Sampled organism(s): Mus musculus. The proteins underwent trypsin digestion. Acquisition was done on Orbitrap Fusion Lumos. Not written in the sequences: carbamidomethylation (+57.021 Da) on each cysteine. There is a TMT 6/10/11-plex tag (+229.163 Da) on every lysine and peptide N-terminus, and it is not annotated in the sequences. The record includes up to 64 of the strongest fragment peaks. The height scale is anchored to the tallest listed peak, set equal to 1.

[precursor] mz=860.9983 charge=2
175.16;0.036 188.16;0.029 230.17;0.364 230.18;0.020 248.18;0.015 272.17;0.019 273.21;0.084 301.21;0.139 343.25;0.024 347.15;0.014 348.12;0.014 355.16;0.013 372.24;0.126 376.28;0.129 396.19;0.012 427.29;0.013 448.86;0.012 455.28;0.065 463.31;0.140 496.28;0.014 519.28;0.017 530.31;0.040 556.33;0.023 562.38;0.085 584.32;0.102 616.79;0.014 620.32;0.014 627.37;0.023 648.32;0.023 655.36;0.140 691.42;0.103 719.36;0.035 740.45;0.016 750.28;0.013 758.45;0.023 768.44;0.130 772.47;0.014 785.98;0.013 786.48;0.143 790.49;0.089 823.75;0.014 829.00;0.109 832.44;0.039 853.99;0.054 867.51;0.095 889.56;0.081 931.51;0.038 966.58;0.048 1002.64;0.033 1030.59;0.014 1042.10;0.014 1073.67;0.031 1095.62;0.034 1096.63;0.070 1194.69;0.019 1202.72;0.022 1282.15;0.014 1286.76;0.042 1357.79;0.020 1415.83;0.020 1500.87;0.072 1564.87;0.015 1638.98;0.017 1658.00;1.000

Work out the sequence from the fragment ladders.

Precursor m/z = 860.9983, charge = 2+, neutral mass = 1719.982 Da.

From a start of water plus a proton (19.018), the y ions read from the C-terminal end:
y1 376.28: +357.26 = K(+229.16)
y2 463.31: +87.03 = S
y3 562.38: +99.07 = V
y4 691.42: +129.04 = E
y5 790.49: +99.07 = V
y6 889.56: +99.07 = V
y7 1002.64: +113.08 = L/I
y8 1073.67: +71.03 = A
y9 1202.72: +129.05 = E
Last y -> MH+ (whole peptide): 518.27 = residues not identified by this step

b series, read from the N-terminus, starting from a proton (1.007):
b1 301.21: +300.20 = A with the terminal +229.16
b2 372.24: +71.03 = A
b3 519.28: +147.04 = M(+15.99)
b4 648.32: +129.04 = E
b5 719.36: +71.04 = A
b6 832.44: +113.08 = L/I
b7 931.51: +99.07 = V

The peptide comes out as AAM(ox)EALVVEVSK, calculated mass 1719.985 Da. These steps cannot tell L from I.

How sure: 0.99
Ion assignments: 376.28 is y1, 463.31 is y2, 562.38 is y3, 691.42 is y4, 790.49 is y5, 889.56 is y6, 1002.64 is y7, 1073.67 is y8, 1202.72 is y9, 301.21 is b1, 372.24 is b2, 519.28 is b3, 648.32 is b4, 719.36 is b5, 832.44 is b6, 931.51 is b7, 772.47 is y5-H2O, 455.28 is b3-CH4SO, 584.32 is b4-CH4SO, 655.36 is b5-CH4SO, 768.44 is b6-CH4SO, 867.51 is b7-CH4SO, 966.58 is b8-CH4SO, 1095.62 is b9-CH4SO, 1194.69 is b10-CH4SO, 273.21 is a1, 620.32 is a4, 829.00 is precursor-CH4SO 2+, 348.12 is internal AM(ox)E, 230.17 is whole tag